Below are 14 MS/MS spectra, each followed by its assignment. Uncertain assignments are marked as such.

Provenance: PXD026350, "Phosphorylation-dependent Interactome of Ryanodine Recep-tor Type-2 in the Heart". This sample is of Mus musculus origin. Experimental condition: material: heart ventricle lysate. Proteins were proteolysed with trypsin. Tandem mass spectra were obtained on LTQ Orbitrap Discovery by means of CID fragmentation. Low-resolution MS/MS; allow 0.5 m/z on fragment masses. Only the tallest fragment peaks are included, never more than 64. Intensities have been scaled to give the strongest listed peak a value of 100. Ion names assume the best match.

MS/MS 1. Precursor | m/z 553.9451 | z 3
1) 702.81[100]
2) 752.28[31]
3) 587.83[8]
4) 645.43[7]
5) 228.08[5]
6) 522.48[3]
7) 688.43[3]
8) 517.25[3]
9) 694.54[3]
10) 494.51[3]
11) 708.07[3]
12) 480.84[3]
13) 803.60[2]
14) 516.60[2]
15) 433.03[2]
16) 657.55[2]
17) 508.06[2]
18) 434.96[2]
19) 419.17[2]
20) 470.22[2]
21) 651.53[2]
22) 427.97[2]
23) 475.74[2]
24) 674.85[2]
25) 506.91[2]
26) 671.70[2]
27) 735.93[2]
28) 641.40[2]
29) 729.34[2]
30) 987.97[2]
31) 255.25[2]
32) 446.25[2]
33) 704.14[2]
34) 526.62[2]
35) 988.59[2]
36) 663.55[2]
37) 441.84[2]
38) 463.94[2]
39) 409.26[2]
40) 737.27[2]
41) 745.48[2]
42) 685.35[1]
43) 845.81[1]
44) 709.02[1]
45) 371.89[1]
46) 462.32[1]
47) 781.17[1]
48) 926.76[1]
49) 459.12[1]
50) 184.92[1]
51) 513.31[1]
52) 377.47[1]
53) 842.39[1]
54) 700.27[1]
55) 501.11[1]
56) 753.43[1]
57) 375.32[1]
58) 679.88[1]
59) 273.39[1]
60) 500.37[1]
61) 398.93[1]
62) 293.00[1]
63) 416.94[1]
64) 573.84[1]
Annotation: 688.43 y6; 803.60 y7 +D; 587.83 y10++ +WAN; 645.43 y11++ +D; 702.81 y12++ +D; 752.28 y13++ +V; 228.08 a2
Leading candidate: [+57.0215]-VVDDWANDGWGLKK
Chance of being right: 70%
Next best: other (prob. 30%)

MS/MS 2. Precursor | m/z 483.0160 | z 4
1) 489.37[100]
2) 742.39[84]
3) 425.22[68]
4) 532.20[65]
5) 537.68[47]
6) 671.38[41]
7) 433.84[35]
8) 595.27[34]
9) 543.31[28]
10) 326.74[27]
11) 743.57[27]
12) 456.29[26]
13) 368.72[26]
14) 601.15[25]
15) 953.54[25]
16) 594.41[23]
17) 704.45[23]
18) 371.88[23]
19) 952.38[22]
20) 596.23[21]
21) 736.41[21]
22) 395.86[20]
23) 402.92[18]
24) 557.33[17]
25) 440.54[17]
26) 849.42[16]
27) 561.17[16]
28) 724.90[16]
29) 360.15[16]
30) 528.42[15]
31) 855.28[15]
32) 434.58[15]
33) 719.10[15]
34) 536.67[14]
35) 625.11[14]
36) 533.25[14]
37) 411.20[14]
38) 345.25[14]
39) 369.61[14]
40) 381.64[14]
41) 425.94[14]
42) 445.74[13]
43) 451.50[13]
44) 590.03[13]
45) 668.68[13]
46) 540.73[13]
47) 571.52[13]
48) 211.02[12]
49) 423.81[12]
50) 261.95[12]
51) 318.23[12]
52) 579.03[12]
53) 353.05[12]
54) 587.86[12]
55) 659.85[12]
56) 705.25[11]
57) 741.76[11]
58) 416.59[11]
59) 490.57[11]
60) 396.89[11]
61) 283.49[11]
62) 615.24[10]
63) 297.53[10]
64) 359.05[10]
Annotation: 456.29 y4; 543.31 y5 +S; 671.38 y6 +Q; 742.39 y7 +A; 371.88 y7++; 540.73 y10++ +QPL; 704.45 y13++ +AE[+14.0157]I; 736.41 b7; 368.72 b7++; 849.42 b8 +I; 425.22 b8++; 489.37 b9++ +Q; 594.41 b11++ +PL; 595.27 b17+++; 537.68 b10++ or b15+++; 743.57 y7 isotope
Leading candidate: KGQHAAE[+14.0157]IQPLAQSHATK
Chance of being right: 90%
Modifications: methylation on E7
Formula: C83H137N27O26
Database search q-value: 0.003

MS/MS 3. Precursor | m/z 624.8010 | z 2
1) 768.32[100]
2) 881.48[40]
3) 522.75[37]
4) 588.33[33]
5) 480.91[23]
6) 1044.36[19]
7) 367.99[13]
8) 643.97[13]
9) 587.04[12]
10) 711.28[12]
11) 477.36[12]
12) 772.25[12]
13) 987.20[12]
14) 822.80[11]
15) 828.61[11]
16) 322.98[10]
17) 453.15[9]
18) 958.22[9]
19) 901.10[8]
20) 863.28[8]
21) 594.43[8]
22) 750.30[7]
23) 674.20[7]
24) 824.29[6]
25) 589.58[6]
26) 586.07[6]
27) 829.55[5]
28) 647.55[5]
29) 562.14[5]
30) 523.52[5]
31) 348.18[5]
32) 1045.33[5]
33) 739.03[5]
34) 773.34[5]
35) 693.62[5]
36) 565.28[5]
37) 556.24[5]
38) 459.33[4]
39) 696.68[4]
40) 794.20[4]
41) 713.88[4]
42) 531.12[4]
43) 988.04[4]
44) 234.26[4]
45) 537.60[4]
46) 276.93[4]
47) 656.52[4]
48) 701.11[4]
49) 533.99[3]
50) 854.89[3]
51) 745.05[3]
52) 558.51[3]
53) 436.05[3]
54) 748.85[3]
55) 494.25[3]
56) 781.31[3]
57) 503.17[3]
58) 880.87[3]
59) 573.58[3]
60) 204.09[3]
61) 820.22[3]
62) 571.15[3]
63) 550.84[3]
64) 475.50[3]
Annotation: none
Leading candidate: none found

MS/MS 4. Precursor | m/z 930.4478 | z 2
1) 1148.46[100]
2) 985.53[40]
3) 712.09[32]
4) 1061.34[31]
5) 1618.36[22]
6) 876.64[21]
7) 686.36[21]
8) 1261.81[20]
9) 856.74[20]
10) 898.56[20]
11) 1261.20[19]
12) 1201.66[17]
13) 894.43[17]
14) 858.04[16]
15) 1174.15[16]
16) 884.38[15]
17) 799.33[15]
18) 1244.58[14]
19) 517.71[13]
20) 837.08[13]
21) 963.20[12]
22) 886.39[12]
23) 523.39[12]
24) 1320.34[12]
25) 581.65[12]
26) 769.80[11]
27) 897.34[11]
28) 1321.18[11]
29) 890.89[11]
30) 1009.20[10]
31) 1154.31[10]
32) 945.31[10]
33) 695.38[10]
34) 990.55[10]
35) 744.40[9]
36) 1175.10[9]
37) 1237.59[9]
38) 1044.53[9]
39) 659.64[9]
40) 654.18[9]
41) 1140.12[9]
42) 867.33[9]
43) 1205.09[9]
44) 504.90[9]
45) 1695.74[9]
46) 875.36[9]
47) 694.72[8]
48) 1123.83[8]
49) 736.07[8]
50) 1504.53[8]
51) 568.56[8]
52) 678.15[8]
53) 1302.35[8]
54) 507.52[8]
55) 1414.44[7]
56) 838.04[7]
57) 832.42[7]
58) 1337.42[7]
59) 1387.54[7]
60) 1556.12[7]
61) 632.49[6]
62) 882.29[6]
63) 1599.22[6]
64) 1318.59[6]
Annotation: 523.39 y5; 686.36 y6 +Y; 799.33 y7 +I; 985.53 y9 +GE; 1148.46 y10 +Y; 1504.53 y13 +GWI; 712.09 b6; 875.36 b7 +Y; 1061.34 b9 +GE; 1337.42 b11 +IY; 1244.58 y11-NH3; 695.38 b6-NH3; 1044.53 b9-NH3; 1695.74 b15-H2O
Leading candidate: [+57.0215]-LANGWIYGEIYSDSSK
Chance of being right: 40%
Next best: other (prob. 60%)

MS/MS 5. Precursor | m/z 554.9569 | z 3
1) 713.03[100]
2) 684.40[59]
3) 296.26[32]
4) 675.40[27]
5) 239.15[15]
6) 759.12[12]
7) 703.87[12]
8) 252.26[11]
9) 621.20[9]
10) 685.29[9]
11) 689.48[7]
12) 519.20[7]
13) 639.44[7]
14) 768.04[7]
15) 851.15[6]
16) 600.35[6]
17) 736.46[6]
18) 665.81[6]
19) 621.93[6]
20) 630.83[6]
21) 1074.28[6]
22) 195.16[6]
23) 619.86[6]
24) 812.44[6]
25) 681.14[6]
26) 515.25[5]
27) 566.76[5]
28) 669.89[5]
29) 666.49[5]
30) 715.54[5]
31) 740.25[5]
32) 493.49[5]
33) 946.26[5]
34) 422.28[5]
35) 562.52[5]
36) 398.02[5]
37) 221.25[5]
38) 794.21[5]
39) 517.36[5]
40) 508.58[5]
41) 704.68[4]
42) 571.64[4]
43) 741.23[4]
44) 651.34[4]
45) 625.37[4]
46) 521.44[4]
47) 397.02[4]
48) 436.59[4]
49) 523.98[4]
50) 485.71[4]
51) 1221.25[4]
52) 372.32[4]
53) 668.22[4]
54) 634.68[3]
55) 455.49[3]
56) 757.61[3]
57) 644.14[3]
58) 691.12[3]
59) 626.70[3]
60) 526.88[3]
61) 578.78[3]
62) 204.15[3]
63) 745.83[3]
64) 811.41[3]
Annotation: 422.28 y3 +KFK; 684.40 y5 +FD; 812.44 y6 +K; 713.03 y11++; 239.15 b2 +TH; 736.46 b6; 621.20 b10++; 759.12 b12++ +KF; 703.87 y11-H2O++
Leading candidate: THPE[+57.0215]TLDKFDKFK
Chance of being right: 50%
Next best: THPETLD[+57.0215]KFDKFK (prob. 5%); other (prob. 45%)
Positional isomers that this scan does not fully resolve.

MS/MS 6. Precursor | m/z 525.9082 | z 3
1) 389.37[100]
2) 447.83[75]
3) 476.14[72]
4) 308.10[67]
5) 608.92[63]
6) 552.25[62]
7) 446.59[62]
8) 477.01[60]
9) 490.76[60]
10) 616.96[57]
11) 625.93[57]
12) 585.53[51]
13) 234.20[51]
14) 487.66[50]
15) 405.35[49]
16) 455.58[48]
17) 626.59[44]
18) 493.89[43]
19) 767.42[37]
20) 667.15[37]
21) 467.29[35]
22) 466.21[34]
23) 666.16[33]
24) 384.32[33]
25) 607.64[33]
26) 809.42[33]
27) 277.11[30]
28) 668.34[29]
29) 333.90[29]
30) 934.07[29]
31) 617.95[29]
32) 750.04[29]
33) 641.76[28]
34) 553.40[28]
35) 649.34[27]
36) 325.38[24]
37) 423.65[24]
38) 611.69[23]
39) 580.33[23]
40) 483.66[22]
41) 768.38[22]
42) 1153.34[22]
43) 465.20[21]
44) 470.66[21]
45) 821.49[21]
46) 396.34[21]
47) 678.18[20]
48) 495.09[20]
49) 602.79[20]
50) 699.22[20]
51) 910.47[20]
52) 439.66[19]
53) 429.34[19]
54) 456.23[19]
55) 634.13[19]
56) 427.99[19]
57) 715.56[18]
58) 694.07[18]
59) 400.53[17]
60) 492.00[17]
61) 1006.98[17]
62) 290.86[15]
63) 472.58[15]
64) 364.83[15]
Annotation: 389.37 y3 +NQK; 552.25 y4 +Y; 666.16 y5 +N; 333.90 y5++; 767.42 y6 +T; 384.32 y6++; 308.10 b2 +IH[+57.0215]; 809.42 b7; 910.47 b8 +T; 455.58 b8++; 715.56 b12++; 649.34 y5-NH3; 396.34 b7-H2O++; 405.35 b3 or b7++; 553.40 y4 isotope; 768.38 y6 isotope
Leading candidate: IH[+57.0215]PSDSDTNYNQK
Chance of being right: 35%
Next best: [+57.0215]-IHPSDSDTNYNQK (prob. 30%); other (prob. 35%)
Positional isomers that this scan does not fully resolve.

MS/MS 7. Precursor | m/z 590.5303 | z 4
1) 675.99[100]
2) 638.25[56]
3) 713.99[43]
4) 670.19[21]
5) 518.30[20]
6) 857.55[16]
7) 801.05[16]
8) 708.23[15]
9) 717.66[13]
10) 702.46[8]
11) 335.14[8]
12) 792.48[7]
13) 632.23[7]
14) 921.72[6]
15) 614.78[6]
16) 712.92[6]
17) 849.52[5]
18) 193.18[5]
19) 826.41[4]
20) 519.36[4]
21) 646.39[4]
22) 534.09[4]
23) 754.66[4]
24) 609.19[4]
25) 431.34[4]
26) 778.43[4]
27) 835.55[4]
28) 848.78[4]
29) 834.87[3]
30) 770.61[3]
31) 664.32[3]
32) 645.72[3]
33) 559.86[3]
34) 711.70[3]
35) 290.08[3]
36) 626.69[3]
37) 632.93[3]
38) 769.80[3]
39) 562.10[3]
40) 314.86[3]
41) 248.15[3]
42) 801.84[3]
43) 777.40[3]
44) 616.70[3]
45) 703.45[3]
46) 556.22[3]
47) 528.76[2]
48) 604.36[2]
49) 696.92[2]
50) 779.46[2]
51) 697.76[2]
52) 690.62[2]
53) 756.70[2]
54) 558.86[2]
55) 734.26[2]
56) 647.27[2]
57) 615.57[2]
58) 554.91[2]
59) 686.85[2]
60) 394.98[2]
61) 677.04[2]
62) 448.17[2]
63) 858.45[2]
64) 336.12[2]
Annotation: 518.30 y4; 646.39 y5 +Q; 632.93 y10++; 712.92 y11++ +C[+57.0215]; 770.61 y12++ +D; 834.87 y13++ +E; 638.25 y15+++ +SR; 675.99 y16+++ +I; 713.99 y17+++ +N; 335.14 b2 +[+57.0215]-YN; 801.05 b12++; 857.55 b13++ +L; 193.18 a1; 519.36 y4 isotope; 647.27 y5 isotope
Leading candidate: [+57.0215]-YNISREDC[+57.0215]DRYALQSQQR
Chance of being right: 85%
Next best: other (prob. 15%)
Modifications: carbamidomethylation on the N-terminus and carbamidomethylation on C8
Formula: C96H151N33O35S
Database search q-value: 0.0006

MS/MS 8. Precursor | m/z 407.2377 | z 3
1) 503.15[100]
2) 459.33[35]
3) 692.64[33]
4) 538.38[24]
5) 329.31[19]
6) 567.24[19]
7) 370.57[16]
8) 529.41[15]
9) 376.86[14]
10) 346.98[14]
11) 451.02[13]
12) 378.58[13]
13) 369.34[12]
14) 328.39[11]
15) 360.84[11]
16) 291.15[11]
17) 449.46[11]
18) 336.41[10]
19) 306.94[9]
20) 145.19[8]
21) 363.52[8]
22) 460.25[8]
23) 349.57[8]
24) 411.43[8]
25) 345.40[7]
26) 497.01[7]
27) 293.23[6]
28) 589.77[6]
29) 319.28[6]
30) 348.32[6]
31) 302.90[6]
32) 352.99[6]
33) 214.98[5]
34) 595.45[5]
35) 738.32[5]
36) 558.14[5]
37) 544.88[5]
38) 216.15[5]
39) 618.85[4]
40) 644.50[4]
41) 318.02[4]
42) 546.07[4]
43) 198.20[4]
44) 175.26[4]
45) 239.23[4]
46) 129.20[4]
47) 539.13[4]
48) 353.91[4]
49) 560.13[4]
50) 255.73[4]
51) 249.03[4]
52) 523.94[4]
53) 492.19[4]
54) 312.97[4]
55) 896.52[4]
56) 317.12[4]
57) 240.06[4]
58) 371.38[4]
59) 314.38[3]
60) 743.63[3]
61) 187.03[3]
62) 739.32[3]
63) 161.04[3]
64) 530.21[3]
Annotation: 175.26 y1 +R; 369.34 y2 +H[+57.0215]; 595.45 y4 +LI; 692.64 y5 +P; 346.98 y5++; 459.33 y7++ +PK; 306.94 y7+++; 503.15 y8++ +S; 538.38 y9++ +A; 567.24 y10++ +G; 378.58 y10+++; 145.19 b2 +SG; 529.41 y9-H2O++; 198.20 b3-H2O; 360.84 b8-H2O++
Leading candidate: SGASPKPLIH[+57.0215]R
Chance of being right: 75%
Next best: other (prob. 25%)

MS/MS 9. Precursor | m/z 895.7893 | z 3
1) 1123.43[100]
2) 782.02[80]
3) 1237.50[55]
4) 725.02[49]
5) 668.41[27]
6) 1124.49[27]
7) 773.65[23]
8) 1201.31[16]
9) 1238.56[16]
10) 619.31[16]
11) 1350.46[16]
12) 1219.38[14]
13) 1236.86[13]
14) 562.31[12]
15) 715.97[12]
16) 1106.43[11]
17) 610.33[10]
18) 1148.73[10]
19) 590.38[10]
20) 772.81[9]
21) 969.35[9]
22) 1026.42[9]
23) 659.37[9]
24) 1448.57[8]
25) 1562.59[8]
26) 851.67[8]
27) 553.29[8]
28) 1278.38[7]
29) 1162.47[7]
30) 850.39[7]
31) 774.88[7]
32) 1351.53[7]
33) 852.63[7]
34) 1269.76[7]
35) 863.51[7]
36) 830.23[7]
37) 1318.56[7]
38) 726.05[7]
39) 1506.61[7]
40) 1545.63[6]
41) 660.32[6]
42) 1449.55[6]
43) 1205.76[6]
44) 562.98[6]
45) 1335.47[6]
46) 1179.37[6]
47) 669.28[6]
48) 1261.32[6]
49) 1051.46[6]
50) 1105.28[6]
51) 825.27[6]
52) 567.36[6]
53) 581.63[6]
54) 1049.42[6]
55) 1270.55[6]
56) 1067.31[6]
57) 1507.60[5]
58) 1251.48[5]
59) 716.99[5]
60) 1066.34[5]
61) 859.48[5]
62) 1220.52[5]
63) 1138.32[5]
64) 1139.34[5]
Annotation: 553.29 y4; 825.27 y7 +GTN; 969.35 y9 +SG; 1026.42 y10 +G; 1123.43 y11 +P; 562.31 y11++; 1237.50 y12 +N; 619.31 y12++; 1350.46 y13 +I; 1506.61 y15 +GV; 1201.31 y23++; 567.36 b5; 1066.34 b9; 590.38 b10++ +I; 668.41 b12++ +GV; 1448.57 b13 +I; 725.02 b13++; 1562.59 b14 +N; 782.02 b14++; 1148.73 b22++; 1205.76 b23++ +N; 1106.43 y11-NH3; 1049.42 b9-NH3; 1162.47 b10-NH3; 659.37 b12-H2O++; 715.97 b13-H2O++; 772.81 b14-H2O++; 1219.38 y12-H2O or b11-NH3; 1124.49 y11 isotope; 1238.56 y12 isotope; 1351.53 y13 isotope; 1507.60 y15 isotope
Leading candidate: QRPGQGLE[+14.0157]WIGVINPGSGGTNYNEK
Chance of being right: 75%
Next best: QR[+14.0157]PGQGLEWIGVINPGSGGTNYNEK (prob. 5%); other (prob. 20%)
Positional isomers that this scan does not fully resolve.

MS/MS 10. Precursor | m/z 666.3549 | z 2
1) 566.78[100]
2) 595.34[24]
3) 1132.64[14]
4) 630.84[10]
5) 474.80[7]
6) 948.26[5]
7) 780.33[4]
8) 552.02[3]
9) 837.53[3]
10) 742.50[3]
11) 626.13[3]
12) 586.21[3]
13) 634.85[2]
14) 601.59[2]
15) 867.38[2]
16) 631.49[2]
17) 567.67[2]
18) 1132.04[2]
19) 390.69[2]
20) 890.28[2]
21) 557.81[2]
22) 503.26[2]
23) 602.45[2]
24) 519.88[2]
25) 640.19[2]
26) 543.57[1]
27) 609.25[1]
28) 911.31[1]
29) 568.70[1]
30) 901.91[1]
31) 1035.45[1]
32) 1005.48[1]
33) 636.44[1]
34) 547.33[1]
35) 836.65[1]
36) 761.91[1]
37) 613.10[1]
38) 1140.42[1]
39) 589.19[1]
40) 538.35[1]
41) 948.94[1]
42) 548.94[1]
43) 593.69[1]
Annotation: 780.33 y8; 948.26 y10 +PA; 474.80 y10++; 1132.64 y12 +PS; 566.78 y12++; 552.02 b6; 595.34 y6-NH3
Leading candidate: [+57.0215]-AAPSPAPAEPAAPK
Chance of being right: 35%
Next best: other (prob. 65%)

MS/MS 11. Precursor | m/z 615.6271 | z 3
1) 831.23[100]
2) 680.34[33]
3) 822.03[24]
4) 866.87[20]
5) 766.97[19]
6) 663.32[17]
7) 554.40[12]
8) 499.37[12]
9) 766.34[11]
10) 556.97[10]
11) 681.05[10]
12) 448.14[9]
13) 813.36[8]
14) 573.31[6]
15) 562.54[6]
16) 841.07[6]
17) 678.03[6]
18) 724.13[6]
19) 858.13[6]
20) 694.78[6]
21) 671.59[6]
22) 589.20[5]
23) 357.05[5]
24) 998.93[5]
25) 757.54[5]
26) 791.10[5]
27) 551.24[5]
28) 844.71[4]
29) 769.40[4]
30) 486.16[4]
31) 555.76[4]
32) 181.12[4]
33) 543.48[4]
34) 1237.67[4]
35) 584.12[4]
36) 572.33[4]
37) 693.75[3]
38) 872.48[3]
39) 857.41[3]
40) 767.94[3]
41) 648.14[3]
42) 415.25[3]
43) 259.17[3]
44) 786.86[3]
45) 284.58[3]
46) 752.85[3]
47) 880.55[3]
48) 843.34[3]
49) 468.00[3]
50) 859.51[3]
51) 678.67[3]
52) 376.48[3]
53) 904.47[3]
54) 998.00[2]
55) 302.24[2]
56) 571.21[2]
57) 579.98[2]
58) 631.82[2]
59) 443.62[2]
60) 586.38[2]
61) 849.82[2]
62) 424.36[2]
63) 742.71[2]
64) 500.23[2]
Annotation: 663.32 y7; 424.36 y9++ +PS; 904.47 y10 +G; 680.34 y14++; 766.34 y15++ +D[+57.0215]; 831.23 y16++ +E; 554.40 y16+++; 866.87 y17++ +A; 486.16 b4; 822.03 y16-H2O++; 448.14 y5-NH3 or y14-H2O+++
Leading candidate: IAED[+57.0215]PSRDGPSPTSGSSK
Chance of being right: 70%
Next best: other (prob. 30%)

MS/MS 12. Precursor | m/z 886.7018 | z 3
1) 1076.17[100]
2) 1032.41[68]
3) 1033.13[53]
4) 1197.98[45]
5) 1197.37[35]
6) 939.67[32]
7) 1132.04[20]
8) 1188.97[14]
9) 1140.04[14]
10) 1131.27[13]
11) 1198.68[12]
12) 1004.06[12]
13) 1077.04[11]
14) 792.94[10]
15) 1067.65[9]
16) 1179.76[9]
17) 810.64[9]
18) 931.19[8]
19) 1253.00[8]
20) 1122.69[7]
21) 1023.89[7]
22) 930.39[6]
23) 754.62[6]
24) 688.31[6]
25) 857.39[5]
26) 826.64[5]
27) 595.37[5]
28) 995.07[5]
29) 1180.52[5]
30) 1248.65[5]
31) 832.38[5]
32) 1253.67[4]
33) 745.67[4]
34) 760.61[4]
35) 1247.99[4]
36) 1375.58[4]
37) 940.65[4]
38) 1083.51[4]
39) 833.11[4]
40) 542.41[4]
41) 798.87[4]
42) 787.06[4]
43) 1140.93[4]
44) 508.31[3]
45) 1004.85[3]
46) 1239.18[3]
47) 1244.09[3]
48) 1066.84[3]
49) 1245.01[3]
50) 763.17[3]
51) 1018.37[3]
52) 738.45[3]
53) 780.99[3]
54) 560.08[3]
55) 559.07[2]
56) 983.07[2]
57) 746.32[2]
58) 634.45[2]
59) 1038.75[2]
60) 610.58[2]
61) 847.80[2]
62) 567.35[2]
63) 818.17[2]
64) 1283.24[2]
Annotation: 738.45 y5; 1083.51 y8 +SEE; 1375.58 y10 +YE; 688.31 y10++; 810.64 y12++ +ED; 939.67 y14++ +EE; 1004.06 y15++ +E; 1032.41 y16++ +G; 1076.17 y17++ +S; 1140.04 y18++ +Q; 1197.98 y19++ +D; 1247.99 y20++ +T; 508.31 b4; 595.37 b5 +S; 1131.27 y18-H2O++ or y18-NH3++; 1188.97 y19-NH3++ or y19-H2O++
Leading candidate: YTDQSGEEEEDYESEEQLQH[+57.0215]R
Chance of being right: 65%
Next best: other (prob. 35%)

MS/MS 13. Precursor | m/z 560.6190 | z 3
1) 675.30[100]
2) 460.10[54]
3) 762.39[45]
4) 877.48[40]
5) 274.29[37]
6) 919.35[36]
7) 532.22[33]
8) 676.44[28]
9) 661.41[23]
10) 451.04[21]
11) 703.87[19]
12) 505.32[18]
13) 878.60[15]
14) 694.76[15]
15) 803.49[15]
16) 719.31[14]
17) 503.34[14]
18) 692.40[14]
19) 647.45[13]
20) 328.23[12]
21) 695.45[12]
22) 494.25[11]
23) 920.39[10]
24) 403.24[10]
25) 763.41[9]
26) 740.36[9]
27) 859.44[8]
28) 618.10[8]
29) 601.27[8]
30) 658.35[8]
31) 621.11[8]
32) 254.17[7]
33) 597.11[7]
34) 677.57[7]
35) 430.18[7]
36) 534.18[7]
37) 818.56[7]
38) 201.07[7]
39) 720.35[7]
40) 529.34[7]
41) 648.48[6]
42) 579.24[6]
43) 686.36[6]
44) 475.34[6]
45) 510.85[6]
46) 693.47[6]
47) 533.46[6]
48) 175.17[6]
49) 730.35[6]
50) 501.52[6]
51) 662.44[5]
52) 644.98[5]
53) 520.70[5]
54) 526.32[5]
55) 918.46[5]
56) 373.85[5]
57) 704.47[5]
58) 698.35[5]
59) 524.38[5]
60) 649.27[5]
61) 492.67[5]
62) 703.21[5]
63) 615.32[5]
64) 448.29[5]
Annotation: 175.17 y1 +R; 274.29 y2 +V; 403.24 y3 +E; 532.22 y4 +E; 661.41 y5 +E; 762.39 y6 +T; 877.48 y7 +D; 503.34 y8++ +K; 328.23 b2 +[+57.0215]-NR; 475.34 b3 +F; 675.30 b5 +SL; 803.49 b6 +K; 918.46 b7 +D; 460.10 b7++; 703.87 b11++; 859.44 y7-H2O; 494.25 y8-H2O++; 658.35 b5-NH3; 451.04 b7-H2O++; 694.76 b11-H2O++; 647.45 a5; 662.44 y5 isotope; 676.44 b5 isotope; 763.41 y6 isotope; 878.60 y7 isotope
Leading candidate: [+57.0215]-NRFSLKDTEEEVR
Chance of being right: 70%
Next best: other (prob. 30%)

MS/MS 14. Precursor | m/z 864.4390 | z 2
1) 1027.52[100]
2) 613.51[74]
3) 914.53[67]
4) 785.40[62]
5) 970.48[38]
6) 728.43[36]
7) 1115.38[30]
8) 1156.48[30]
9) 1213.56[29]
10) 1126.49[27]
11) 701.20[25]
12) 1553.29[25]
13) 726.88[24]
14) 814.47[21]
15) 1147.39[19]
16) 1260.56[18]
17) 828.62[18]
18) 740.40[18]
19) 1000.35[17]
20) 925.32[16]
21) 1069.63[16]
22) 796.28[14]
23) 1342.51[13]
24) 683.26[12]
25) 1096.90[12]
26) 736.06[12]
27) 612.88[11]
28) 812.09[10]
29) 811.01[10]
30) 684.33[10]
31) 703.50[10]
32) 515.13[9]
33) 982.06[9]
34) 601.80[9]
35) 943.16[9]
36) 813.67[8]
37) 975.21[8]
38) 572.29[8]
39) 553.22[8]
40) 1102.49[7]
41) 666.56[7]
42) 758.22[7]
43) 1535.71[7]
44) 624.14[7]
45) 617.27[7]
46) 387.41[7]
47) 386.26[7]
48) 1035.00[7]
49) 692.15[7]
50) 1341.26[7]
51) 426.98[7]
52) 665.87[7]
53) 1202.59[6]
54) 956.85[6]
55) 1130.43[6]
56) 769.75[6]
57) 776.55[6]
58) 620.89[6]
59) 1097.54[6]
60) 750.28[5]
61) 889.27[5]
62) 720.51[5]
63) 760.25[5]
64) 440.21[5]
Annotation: 387.41 y3 +LVR; 613.51 y5 +PE; 728.43 y6 +D; 914.53 y7 +E[+57.0215]; 1027.52 y8 +I; 1126.49 y9 +V; 1213.56 y10 +S; 1342.51 y11 +E; 736.06 y12++ +Q; 386.26 b3 +WAQ; 515.13 b4 +E; 701.20 b6 +SV; 814.47 b7 +I; 1000.35 b8 +E[+57.0215]; 1115.38 b9 +D; 726.88 y12-H2O++; 683.26 b6-H2O; 796.28 b7-H2O; 1097.54 b9-H2O; 1535.71 b13-H2O
Leading candidate: WAQESVIE[+57.0215]DPELVR
Chance of being right: 40%
Next best: WAQESVIED[+57.0215]PELVR (prob. 30%); other (prob. 30%)
Positional isomers that this scan does not fully resolve.